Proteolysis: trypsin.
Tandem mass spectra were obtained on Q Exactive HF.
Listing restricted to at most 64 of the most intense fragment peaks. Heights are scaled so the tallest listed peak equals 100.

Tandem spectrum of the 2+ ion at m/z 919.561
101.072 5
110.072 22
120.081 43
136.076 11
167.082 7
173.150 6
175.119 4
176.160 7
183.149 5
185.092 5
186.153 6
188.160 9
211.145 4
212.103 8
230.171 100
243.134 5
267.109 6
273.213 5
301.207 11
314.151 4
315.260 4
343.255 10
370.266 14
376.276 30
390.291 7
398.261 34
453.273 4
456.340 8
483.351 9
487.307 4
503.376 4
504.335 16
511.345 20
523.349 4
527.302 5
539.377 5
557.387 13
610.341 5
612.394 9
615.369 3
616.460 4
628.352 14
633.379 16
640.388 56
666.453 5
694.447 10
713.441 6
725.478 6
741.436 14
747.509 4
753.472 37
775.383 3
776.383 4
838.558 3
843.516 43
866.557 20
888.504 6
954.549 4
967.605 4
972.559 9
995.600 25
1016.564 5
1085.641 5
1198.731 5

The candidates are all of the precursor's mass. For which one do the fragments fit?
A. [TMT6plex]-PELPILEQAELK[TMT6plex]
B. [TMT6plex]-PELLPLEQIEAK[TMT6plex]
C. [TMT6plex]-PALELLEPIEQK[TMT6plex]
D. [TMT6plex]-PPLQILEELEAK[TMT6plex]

Choice C, [TMT6plex]-PALELLEPIEQK[TMT6plex].

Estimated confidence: almost certain
Assignments: cleaved tag (230.171) | b(4) (640.388) | y(5) (843.516) | b(5) (753.472) | b(2) (398.261) | y(1) (376.276) | b(7) (995.600) | b(6) (866.557) | b(3) (511.345) | y(2) (504.335) | y(3) (633.379) | a(2) (370.266) | a(4) (612.394) | a(3) (483.351) | y(6) (972.559) | a(5) (725.478) | y(7) (1085.641) | imm Q (101.072) | internal-PI-CO (183.149) | internal-LE (243.134) | y(8) (1198.731) | y(2)-NH3 (487.307) | y(6)-H2O (954.549) | a(7) (967.605) | internal-PI (211.145) | internal-LLEP (453.273) | y(3)-H2O (615.369) | a(6) (838.558)